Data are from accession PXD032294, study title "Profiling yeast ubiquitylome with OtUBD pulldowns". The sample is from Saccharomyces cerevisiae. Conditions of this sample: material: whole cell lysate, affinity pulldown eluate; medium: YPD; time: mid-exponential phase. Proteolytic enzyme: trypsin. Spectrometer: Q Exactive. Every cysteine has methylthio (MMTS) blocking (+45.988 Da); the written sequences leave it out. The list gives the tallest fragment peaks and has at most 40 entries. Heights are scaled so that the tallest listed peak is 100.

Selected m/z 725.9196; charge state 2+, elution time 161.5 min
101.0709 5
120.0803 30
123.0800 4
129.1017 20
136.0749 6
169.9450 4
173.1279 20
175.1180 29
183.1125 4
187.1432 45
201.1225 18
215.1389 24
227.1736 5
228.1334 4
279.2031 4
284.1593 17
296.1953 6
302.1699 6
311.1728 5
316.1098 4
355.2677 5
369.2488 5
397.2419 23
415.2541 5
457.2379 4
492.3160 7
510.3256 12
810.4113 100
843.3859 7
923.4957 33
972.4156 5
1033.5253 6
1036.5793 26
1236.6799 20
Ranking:
* TLSILIPIYFDR (99%)
Calculated monoisotopic mass: 1449.8232 Da
Explained intensity: 78%
Bonds covered: 6 of 11
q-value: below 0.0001
From protein: Protein ECM30 (ECM30, Q06673)
Position in protein: 150-161
Organism: Saccharomyces cerevisiae
Neutral mass: 1449.825 Da
Peak labels: y6+ at 810.4113; a2+ at 187.1432; y7+ at 923.4957; imm. F at 120.0803; y1+ at 175.1180; y8+ at 1036.5793; b2+ at 215.1389; b4-H2O+ at 397.2419; int LS-CO at 173.1279; int LS at 201.1225; b3-H2O+ at 284.1593; b5-H2O+ at 510.3256; b3+ at 302.1699; imm. Y at 136.0749; int IL at 227.1736; b4+ at 415.2541; int LS-H2O at 183.1125